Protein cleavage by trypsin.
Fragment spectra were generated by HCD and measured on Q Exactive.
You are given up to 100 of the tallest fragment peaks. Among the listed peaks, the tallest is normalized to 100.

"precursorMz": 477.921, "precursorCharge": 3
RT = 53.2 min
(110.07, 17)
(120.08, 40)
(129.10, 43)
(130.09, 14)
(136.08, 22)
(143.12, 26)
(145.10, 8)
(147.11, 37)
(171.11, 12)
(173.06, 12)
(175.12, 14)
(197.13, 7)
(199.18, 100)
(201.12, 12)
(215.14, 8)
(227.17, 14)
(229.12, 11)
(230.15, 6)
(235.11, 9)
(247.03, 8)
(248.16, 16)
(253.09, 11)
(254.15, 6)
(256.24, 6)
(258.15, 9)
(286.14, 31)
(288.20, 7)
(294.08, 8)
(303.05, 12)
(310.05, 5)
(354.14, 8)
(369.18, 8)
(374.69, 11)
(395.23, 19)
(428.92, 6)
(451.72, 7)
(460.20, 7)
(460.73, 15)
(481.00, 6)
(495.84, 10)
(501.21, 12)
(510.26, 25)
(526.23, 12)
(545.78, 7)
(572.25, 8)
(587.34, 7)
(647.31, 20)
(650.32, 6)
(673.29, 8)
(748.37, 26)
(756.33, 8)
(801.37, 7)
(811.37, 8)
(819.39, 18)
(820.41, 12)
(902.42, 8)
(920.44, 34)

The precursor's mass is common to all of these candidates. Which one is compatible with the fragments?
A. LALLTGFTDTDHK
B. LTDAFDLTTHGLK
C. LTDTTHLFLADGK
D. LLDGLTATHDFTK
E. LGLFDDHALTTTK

D; LLDGLTATHDFTK. Series b and y, matched ions: 1 for A, 2 for B, 2 for C, 12 for D and 3 for E.

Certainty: 0.99
Assigned peaks: imm. H (110.07); imm. F (120.08); y1-18 (129.10); y1-17 (130.09); internal-GL-28 (143.12); y1 (147.11); internal-GL (171.11); internal-DG (173.06); internal-LT-18 (197.13); a2 (199.18); internal-LD-28 (201.12); internal-LT (215.14); b2 (227.17); internal-LD (229.12); y2-18 (230.15); y2 (248.16); internal-HD (253.09); internal-LDG (286.14); internal-THD (354.14); y6^2 (374.69); y3 (395.23); y8-18^2 (451.72); y8^2 (460.73); internal-THDF (501.21); y4 (510.26); y10^2 (545.78); y5 (647.31); y6 (748.37); y7 (819.39); y8-18 (902.42); y8 (920.44)